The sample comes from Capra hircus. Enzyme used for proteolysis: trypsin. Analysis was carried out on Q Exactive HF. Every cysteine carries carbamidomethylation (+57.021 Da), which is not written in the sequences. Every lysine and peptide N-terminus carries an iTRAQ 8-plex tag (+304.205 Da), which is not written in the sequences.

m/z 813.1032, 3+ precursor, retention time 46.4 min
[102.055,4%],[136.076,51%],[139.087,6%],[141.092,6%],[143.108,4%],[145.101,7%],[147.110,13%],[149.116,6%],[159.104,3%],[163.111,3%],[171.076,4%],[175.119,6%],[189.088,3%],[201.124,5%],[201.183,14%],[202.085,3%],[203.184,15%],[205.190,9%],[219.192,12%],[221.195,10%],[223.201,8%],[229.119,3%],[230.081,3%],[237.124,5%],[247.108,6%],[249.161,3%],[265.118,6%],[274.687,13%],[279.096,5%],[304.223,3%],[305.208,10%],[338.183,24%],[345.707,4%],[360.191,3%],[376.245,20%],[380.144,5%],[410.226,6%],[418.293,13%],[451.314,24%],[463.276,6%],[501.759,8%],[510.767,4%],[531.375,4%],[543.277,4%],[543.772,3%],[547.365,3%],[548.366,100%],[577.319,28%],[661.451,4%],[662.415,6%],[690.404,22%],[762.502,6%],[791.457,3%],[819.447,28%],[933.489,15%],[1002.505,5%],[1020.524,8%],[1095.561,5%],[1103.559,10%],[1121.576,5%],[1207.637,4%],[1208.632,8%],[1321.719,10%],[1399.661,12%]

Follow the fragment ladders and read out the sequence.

The precursor sits at m/z 813.1032 with charge 3+, so the neutral mass is 2436.288 Da.

y-ion ladder, read starting at the C-terminus, from H2O plus a proton (19.018):
y1 451.314: +432.296 = K(+304.21)
y2 548.366: +97.052 = P
y3 661.451: +113.085 = L/I
y4 762.502: +101.051 = T
What remains between the final y ion and the whole peptide (MH+)? 1674.79 = a gap (residues unknown)

b ladder (N-terminus first), start = proton (1.007):
b1 376.245: +375.238 = A with the terminal +304.21
b2 463.276: +87.031 = S
b3 577.319: +114.043 = N
b4 690.404: +113.085 = L/I
b5 819.447: +129.043 = E
b6 933.489: +114.042 = N
b7 1020.524: +87.035 = S
b8 1121.576: +101.052 = T
b10 1399.661: +278.085 = possibly D + Y, or M + M(+15.99) (order not shown)

Joining the ladders at b 1399.661 and y 762.502: 276.14 = possibly L/I + Y (order not shown)

The steps fix ASNLENST(278.085 Da)(276.14 Da)TLPK, where a mass stands for residues that they leave open. L is written for L/I.

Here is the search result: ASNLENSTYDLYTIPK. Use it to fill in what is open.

The gap of 278.085 is YD, calculated 278.090.
The gap of 276.14 is LY, calculated 276.147.
The whole peptide comes to 2436.300 Da, against 2436.288 measured.

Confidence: 99%
What each peak is: {"548.37": "y2", "136.08": "imm. Y", "577.32": "b3", "819.45": "b5", "451.31": "y1", "690.40": "b4", "376.25": "b1", "933.49": "b6", "274.69": "y2^2", "1399.66": "b10", "305.21": "tag ion", "1103.56": "b8-H2O", "1020.52": "b7", "247.11": "int(TY-H2O)", "265.12": "int(TY)", "463.28": "b2", "762.50": "y4", "237.12": "int(TY-CO)", "279.10": "int(YD)", "1002.51": "b7-H2O", "380.14": "int(TYD)", "1121.58": "b8", "201.12": "int(DL-CO)", "102.06": "imm. E", "661.45": "y3", "791.46": "a5", "229.12": "int(DL)"}